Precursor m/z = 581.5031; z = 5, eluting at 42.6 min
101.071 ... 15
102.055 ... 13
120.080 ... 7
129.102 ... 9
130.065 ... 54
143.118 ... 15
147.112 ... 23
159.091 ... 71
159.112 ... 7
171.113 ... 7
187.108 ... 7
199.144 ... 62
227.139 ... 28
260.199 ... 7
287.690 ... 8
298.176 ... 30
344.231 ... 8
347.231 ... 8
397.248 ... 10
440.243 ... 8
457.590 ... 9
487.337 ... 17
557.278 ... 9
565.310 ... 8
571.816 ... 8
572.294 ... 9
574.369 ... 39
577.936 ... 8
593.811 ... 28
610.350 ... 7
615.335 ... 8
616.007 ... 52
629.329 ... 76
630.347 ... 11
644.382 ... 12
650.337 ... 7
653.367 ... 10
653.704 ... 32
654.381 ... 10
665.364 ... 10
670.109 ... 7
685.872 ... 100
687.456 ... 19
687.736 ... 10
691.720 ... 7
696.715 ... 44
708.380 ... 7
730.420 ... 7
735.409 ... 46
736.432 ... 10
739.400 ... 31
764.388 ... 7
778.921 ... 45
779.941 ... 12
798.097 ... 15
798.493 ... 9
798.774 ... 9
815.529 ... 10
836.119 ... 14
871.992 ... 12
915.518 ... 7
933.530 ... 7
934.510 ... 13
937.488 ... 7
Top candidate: [Carbamyl]-ALAVNPRDPPSWSVLAGHSRTVSDSIK
Chance of being right: 0.90
Modifications: carbamylation on the N-terminus
Chemical formula: C126H203N39O40
Precursor error: -8.9 ppm
Source protein: Talin-1 (TLN1, Q9Y490)
Species: Homo sapiens
Peak annotations: [(129.102, "y1-H2O+"), (147.112, "y1+"), (159.091, "imm W"), (260.199, "y2+"), (347.231, "y3+"), (457.590, "y13+++"), (565.310, "y10++"), (572.294, "b11-H2O++"), (593.811, "y11++"), (629.329, "y12++"), (630.347, "y6-H2O+"), (685.872, "y13++"), (735.409, "y14++"), (778.921, "y15++"), (798.097, "y22+++")]

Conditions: The sample was prepared from Homo sapiens. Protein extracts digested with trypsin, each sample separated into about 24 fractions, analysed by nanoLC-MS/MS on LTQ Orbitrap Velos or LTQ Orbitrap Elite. The enzyme used for digestion was trypsin. The fragmentation method was HCD.